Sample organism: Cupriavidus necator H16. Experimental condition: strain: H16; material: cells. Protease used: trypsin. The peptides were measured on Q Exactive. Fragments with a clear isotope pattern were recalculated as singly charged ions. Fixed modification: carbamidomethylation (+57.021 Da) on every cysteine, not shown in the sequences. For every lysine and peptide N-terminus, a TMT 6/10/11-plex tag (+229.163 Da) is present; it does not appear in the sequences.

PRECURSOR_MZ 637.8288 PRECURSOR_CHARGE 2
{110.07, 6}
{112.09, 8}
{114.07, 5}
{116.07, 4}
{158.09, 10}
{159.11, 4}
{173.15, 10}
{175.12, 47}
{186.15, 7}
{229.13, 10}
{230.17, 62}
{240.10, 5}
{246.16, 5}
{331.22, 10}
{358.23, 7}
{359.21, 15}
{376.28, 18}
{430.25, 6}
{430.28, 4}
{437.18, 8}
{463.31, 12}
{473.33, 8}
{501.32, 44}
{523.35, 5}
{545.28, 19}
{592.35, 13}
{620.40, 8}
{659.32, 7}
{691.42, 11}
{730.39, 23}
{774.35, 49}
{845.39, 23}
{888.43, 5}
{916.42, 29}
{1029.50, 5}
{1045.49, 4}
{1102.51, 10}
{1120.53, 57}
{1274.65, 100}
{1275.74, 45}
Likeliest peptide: EADNDAALAR
Certainty: confident, 99%
Modifications: only the fixed ones | Precursor error: -2.7 ppm | Cleavage: one end was not made by the enzyme | Stretches of unproven order: none
Annotation: 112.09 -> immonium R-NH3, 158.09 -> y1-NH3, 175.12 -> y1, 229.13 -> y2-NH3, 230.17 -> whole tag, 246.16 -> y2, 331.22 -> a1, 359.21 -> b1, 430.25 -> b2, 430.28 -> y4, 501.32 -> y5, 545.28 -> b3, 659.32 -> b4, 730.39 -> y7, 774.35 -> b5, 845.39 -> b6, 888.43 -> a7, 916.42 -> b7, 1029.50 -> b8, 1274.65 -> prec